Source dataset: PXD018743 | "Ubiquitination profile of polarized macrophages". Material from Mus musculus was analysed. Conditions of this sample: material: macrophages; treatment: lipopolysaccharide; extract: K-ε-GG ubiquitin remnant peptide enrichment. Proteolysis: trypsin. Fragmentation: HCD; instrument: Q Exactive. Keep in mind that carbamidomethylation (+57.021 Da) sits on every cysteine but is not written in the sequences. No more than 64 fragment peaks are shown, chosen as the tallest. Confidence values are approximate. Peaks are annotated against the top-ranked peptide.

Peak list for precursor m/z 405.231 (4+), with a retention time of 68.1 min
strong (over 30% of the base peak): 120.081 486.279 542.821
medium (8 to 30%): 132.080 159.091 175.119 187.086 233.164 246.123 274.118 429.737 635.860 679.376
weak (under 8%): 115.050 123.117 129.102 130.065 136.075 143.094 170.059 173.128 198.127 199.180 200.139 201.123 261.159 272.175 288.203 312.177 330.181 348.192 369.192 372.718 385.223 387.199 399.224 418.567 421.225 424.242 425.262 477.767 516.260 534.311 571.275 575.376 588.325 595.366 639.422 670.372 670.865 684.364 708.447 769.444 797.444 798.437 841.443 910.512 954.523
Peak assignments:
m/z 120.081: imm F
m/z 542.821: y8²⁺
m/z 486.279: y7²⁺
m/z 246.123: int(SW-CO)
m/z 679.376: y10²⁺
m/z 233.164: a2
m/z 635.860: y9²⁺
m/z 274.118: int(SW)
m/z 175.119: y1
m/z 429.737: y6²⁺
m/z 159.091: imm W
m/z 261.159: b2
m/z 534.311: y8-NH3²⁺
m/z 477.767: y7-NH3²⁺
m/z 425.262: y3
m/z 173.128: int(LS-CO)
m/z 841.443: y6-NH3
m/z 421.225: y6-NH3²⁺
m/z 588.325: y4
m/z 288.203: y2
m/z 348.192: b3
m/z 201.123: int(LS)
m/z 330.181: b3-H2O
m/z 516.260: b4-H2O
m/z 954.523: y7-NH3
m/z 136.075: imm Y
m/z 670.372: y10-H2O²⁺
m/z 387.199: int(LSW)
m/z 670.865: y10-NH3²⁺
m/z 369.192: int(LSW-H2O)
m/z 372.718: y5²⁺
m/z 571.275: int(NRYH)
m/z 424.242: y9³⁺
Top hit: FLSWILNRYHIR
Confidence: 99%
Calculated monoisotopic mass: 1616.8940 Da
Bonds covered: 10 of 11
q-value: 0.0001
Protein: Asparagine--tRNA ligase, cytoplasmic (Nars1, Q8BP47)
Protein positions: 534-545
Species: Mus musculus
Measured neutral mass: 1616.895 Da
Residues whose order the peaks leave open: F1-L2